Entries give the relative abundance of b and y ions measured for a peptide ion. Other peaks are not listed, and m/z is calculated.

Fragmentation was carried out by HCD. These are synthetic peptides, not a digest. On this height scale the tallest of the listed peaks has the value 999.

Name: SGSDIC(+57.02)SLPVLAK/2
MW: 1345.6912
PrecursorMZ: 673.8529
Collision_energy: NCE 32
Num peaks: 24
145.0608 255 b2+
147.1128 327 y1+
218.1499 349 y2+
232.0928 200 b3+
320.7232 12 y6++
331.2340 268 y3+
347.1198 726 b4+
430.3024 24 y4+
444.2546 59 y8++
460.2038 315 b5+
527.3552 910 y5+
558.3101 4 y10++
620.2344 48 b6+
640.4392 76 y6+
707.2665 21 b7+
727.4713 513 y7+
820.3505 31 b8+
887.5019 999 y8+
917.4033 4 b9+
1000.5859 130 y9+
1016.4717 35 b10+
1115.6129 81 y10+
1202.6449 34 y11+
1259.6664 6 y12+

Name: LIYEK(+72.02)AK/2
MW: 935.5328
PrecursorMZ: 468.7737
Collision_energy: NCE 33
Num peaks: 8
147.1128 51 y1+
218.1499 76 y2+
227.1754 117 b2+
355.6896 21 y5++
418.2660 319 y3+
547.3086 189 y4+
710.3719 999 y5+
823.4560 136 y6+

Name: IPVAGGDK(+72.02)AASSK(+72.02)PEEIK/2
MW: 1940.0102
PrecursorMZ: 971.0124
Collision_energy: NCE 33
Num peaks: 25
147.1128 173 y1+
211.1441 430 b2+
260.1969 172 y2+
310.2125 182 b3+
381.2496 139 b4+
389.2395 82 y3+
438.2711 68 b5+
518.2820 70 y4+
610.3195 80 b7+
615.3348 999 y5+
815.4509 163 y6+
881.4727 97 b9+
902.4829 130 y7+
914.4703 269 y17++
952.5098 130 b10+
989.5150 348 y8+
1039.5419 68 b11+
1060.5521 376 y9+
1131.5892 282 y10+
1331.7053 103 y11+
1446.7322 72 y12+
1503.7537 167 y13+
1560.7751 335 y14+
1631.8123 306 y15+
1730.8807 138 y16+

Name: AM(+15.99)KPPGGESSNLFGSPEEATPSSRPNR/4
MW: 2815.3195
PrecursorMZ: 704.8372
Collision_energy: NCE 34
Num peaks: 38
175.1190 106 y1+
219.0798 91 b2+
347.1747 29 b3+
386.2146 43 y3+
392.6866 21 b8++
407.2199 47 y7++
436.2025 23 b9++
444.2275 9 b4+
447.5566 114 y12+++
457.7438 27 y8++
476.5673 36 y13+++
493.2623 105 y9++
536.7401 56 b11++
557.7836 188 y10++
593.2820 57 b12++
598.3018 16 b6+
622.3049 111 y11++
649.3170 20 y18+++
670.8313 704 y12++
714.3473 161 y13++
721.3418 14 y20+++
740.3489 18 y21+++
742.8580 999 y14++
784.3658 29 b8+
791.7070 22 y23+++
813.4326 35 y7+
816.3923 914 y15++
824.0580 53 y24+++
871.3978 24 b9+
872.9343 157 y16++
929.9557 71 y17++
958.4299 14 b10+
973.4717 21 y18++
985.5174 13 y9+
1072.4728 83 b11+
1114.5599 13 y10+
1138.5305 18 y22++
1185.5569 37 b12+

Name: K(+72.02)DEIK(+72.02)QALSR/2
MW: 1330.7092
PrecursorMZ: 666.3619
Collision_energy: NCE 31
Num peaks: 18
175.1190 384 y1+
262.1510 319 y2+
316.1503 826 b2+
375.2350 225 y3+
387.7271 25 y6++
444.2691 47 y7++
445.1929 940 b3+
446.2722 467 y4+
558.2770 191 b4+
566.3038 6 y9++
574.3307 729 y5+
579.3060 12 b9++
758.3931 77 b5+
774.4468 999 y6+
887.5309 267 y7+
957.4888 15 b7+
1016.5735 317 y8+
1131.6005 27 y9+

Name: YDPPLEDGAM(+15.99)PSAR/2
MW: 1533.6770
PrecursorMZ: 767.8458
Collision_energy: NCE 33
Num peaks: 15
175.1190 173 y1+
279.0975 45 b2+
333.1881 359 y3+
376.1503 29 b3+
430.2408 94 y4+
580.2742 197 y11++
628.8006 999 y12++
705.3348 150 y7+
715.3297 32 b6+
820.3618 81 y8+
949.4044 142 y9+
1062.4884 73 y10+
1159.5413 149 y11+
1256.5940 56 y12+
1289.5354 32 b12+

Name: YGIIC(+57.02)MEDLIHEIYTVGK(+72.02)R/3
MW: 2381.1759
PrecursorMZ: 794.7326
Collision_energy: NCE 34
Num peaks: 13
175.1190 464 y1+
221.0921 558 b2+
334.1761 423 b3+
432.2565 218 y3+
632.3726 272 y5+
795.4359 371 y6+
822.9332 161 y13++
888.4535 191 y14++
908.5200 391 y7+
1037.5626 649 y8+
1174.6215 999 y9+
1287.7056 376 y10+
1400.7897 135 y11+

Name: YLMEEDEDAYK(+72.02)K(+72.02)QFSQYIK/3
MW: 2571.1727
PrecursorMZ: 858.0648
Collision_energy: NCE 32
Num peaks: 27
147.1128 999 y1+
260.1969 420 y2+
276.1630 15 y4++
277.1547 469 b2+
408.1952 56 b3+
423.2602 418 y3+
537.2377 57 b4+
551.3188 142 y4+
557.3006 116 y8++
638.3508 481 y5+
657.3586 94 y9++
666.2803 95 b5+
730.3003 34 b11++
738.8903 62 y10++
781.3073 46 b6+
785.4192 555 y6+
830.3583 9 b12++
896.4436 153 y13++
910.3499 64 b7+
913.4778 537 y7+
1025.3768 158 b8+
1096.4139 210 b9+
1113.5939 518 y8+
1259.4773 143 b10+
1313.7100 160 y9+
1459.5934 57 b11+
1476.7733 43 y10+

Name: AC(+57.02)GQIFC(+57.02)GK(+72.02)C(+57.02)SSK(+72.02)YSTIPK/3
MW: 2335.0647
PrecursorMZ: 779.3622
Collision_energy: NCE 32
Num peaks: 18
147.1128 346 y1+
244.1656 999 y2+
289.0965 159 b3+
357.2496 98 y3+
454.7580 7 y7++
458.2973 6 y4+
545.3293 185 y5+
621.8054 14 y10++
708.3926 175 y6+
714.7889 7 b12++
750.3741 6 y12++
814.8469 8 b13++
837.3382 44 b7+
908.5088 35 y7+
939.8946 27 b15++
995.5408 106 y8+
1082.5729 128 y9+
1133.0210 14 y18++